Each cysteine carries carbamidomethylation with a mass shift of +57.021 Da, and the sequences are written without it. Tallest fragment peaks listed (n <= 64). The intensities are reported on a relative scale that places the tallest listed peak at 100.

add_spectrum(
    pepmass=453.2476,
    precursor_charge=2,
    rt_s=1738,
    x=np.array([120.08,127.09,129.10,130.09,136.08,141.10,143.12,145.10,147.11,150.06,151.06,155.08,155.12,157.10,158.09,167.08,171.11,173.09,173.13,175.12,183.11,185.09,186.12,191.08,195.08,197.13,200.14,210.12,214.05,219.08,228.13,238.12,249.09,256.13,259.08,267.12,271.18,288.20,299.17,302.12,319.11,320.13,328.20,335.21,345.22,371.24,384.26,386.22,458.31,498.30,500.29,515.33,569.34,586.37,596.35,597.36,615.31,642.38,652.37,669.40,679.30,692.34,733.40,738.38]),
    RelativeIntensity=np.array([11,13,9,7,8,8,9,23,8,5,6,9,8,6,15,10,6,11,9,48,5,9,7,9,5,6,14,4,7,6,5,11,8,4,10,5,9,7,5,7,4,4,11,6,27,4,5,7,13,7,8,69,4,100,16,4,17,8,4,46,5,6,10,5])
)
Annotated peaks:
143.12  internal GL-CO
145.10  a2+
155.08  b2-H2O+
158.09  y1-NH3+
171.11  internal GL
173.09  b2+
175.12  y1+
191.08  internal M[Oxidation]A-CO
219.08  internal M[Oxidation]A
228.13  internal GLG
249.09  internal TM[Oxidation]
256.13  b3-CH4SO+
271.18  y2-NH3+
288.20  y2+
299.17  internal AGLG
302.12  b3-H2O+
320.13  b3+
328.20  y3-NH3+
345.22  y3+
458.31  y4+
498.30  y5-NH3+
515.33  y5+
569.34  y6-NH3+
586.37  y6+
669.40  y7-CH4SO+
733.40  y7+
Proposed peptide: ATM[Oxidation]AGLGLR
Certainty: 99%
Runners-up: none
Calculated mass: 904.4800 Da | Mass error: +0.7 ppm | Backbone bonds with an ion: 7 of 8 | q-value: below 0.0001 | From protein: Large ribosomal subunit protein uL30 (rpmD, B4F1K2) | Protein positions: 22-30 | Protein's organism: Proteus mirabilis | Residues the ladder does not order: A1-T2

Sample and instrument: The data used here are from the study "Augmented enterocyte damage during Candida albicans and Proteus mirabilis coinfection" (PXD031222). Species listed for the study: Candida albicans and Proteus mirabilis HI4320. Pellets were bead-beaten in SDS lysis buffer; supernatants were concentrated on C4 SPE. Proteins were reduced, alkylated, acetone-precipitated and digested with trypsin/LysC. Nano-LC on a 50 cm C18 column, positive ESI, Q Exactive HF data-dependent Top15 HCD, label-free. Proteins were subjected to digestion with trypsin. Measured on Q Exactive HF.